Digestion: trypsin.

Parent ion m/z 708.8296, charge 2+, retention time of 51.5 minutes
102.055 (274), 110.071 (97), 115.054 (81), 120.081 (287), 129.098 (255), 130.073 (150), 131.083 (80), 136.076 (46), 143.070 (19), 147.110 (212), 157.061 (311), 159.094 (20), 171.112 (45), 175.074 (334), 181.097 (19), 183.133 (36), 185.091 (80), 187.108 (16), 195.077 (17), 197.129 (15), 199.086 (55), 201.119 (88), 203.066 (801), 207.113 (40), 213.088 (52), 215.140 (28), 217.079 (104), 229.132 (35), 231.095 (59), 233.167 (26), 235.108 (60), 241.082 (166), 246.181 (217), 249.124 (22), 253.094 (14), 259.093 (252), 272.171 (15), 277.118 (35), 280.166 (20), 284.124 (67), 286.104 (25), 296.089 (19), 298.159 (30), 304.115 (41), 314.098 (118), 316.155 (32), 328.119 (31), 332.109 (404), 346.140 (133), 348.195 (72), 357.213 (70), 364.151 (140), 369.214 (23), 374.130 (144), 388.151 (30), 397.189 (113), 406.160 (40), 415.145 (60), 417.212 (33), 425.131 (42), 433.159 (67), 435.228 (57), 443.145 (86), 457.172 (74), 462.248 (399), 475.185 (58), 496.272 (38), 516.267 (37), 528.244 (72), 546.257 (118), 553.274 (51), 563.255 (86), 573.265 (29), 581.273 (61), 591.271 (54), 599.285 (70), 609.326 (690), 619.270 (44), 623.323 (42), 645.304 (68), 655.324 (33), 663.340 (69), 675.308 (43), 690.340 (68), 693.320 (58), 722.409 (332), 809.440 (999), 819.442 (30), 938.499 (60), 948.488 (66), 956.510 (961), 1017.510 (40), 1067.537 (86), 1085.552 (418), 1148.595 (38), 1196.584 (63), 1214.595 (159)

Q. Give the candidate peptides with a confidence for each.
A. SDEEFSIFSEVK (prob. 0.99)

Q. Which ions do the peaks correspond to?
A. 246.18 y2 | 609.33 y5 | 722.41 y6 | 809.44 y7 | 956.51 y8 | 1085.55 y9 | 1214.60 y10 | 203.07 b2 | 332.11 b3 | 357.21 y3-18 | 938.50 y8-18 | 1067.54 y9-18 | 1196.58 y10-18 | 599.29 y10-17(2+) | 314.10 b3-18 | 443.15 b4-18 | 175.07 a2 | 304.12 a3 | 207.11 internal FS-28 | 231.10 internal EE-28 | 235.11 internal FS | 241.08 internal EE-18 | 249.12 internal EF-28 | 259.09 internal EE | 277.12 internal EF | 346.14 internal EFS-18 | 348.20 internal FSI | 364.15 internal EFS | 388.15 internal EEF-18 | 406.16 internal EEF | 102.06 E immonium | 120.08 F immonium

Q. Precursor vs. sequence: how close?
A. Theory gives m/z 708.8301; the error is then -0.7 ppm.

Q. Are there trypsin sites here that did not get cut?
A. Missed sites: 0.

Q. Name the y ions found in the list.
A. y2, y5, y6, y7, y8, y9 and y10.